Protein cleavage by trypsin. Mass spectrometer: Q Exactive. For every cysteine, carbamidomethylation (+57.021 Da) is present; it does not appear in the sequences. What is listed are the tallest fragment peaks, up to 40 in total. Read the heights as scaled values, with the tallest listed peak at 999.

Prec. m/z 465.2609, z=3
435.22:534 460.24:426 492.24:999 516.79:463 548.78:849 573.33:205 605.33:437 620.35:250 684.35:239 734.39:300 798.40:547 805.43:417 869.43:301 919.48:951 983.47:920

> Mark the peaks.
684.35 y_5, 798.40 y_6 +N, 869.43 y_7 +A, 435.22 y_7++, 983.47 y_8 +N, 492.24 y_8++, 548.78 y_9++ +L, 605.33 y_10++ +I, 620.35 y_5-CH4SO, 734.39 y_6-CH4SO, 919.48 y_8-CH4SO, 460.24 y_8-CH4SO++, 516.79 y_9-CH4SO++, 573.33 y_10-CH4SO++

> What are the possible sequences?
IAILNANYM(ox)AKR
Confidence: 99%
Next best: -